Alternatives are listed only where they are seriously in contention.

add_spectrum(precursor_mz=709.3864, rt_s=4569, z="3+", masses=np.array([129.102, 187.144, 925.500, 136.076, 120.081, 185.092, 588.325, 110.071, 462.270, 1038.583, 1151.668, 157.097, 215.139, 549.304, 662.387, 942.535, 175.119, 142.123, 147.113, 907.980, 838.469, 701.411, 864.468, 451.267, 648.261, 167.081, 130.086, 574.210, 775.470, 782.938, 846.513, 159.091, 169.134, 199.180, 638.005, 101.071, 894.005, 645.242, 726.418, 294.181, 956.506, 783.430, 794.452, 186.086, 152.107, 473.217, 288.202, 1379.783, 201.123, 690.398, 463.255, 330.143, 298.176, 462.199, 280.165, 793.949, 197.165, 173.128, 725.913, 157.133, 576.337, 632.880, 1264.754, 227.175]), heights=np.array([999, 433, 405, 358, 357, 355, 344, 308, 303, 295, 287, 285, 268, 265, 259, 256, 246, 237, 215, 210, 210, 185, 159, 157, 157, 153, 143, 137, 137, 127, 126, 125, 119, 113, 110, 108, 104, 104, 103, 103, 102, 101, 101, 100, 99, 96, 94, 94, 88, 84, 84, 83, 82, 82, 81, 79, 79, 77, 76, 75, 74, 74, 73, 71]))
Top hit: LTPSYNADILLSHLHYLR, confident
Calculated monoisotopic mass: 2125.1320 Da
Bond coverage: 16 of 17
Source protein: Transcriptional regulator ERG (ERG, P11308)
Species: Homo sapiens
Stretches of unproven order: L1-T2
Peaks accounted for: 110.071 Imm-H, 136.076 Imm-Y, 157.097 PS-CO internal, 167.081 PS-H2O internal, 173.128 LS-CO internal, 175.119 y1, 185.092 PS internal, 186.086 NA internal, 187.144 a2, 199.180 IL-CO internal, 201.123 LS internal, 215.139 b2, 227.175 IL internal, 288.202 y2, 294.181 b3-H2O, 451.267 y3, 462.199 PSYN internal, 463.255 y7 2+, 576.337 y9 2+, 588.325 y4, 632.880 y10 2+, 638.005 y16 3+, 648.261 PSYNAD internal, 690.398 y11 2+, 701.411 y5, 725.913 y12 2+, 726.418 y12 2+ isotope, 782.938 y13 2+, 838.469 y6, 864.468 y14 2+, 907.980 y15 2+, 925.500 y7, 956.506 y16 2+, 1038.583 y8, 1151.668 y9, 1264.754 y10, 1379.783 y11

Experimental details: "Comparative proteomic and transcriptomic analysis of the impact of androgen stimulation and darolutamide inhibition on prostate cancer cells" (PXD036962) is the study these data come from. Source species: Homo sapiens. Cleavage enzyme: trypsin. Peptides were fragmented with HCD and the spectra were recorded on Q Exactive Plus.